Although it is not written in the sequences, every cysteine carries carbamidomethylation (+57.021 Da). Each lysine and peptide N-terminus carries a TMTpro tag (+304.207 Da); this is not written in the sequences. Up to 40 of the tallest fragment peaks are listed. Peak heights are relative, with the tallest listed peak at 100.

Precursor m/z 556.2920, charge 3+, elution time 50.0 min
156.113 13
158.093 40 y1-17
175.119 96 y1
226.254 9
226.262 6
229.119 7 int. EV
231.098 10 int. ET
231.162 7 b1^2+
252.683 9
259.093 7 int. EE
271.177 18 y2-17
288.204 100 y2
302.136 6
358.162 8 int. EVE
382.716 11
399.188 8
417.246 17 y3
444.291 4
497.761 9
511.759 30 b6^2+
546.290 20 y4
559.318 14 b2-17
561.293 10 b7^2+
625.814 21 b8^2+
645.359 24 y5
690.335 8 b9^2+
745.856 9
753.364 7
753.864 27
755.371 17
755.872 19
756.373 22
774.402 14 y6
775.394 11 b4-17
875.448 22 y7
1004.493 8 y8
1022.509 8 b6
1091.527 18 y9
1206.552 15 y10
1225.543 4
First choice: RDSETEVEELR (prob. 99%)
Mods: only the fixed ones
Theoretical neutral mass: 1665.8494 Da
Error: +2.8 ppm
Intensity explained: 75%
Bonds covered: 10 of 10
Protein's organism: Rattus norvegicus
Measured neutral mass: 1665.854 Da
Order taken from the database: none

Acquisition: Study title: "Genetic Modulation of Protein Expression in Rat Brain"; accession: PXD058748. The sample is from Rattus norvegicus. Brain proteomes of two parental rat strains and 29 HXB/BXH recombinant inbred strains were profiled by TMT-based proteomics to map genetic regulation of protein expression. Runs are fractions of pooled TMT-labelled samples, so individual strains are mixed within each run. The sample: material: whole brain. Cleavage enzyme: trypsin. Fragmentation: HCD; instrument: Orbitrap Fusion.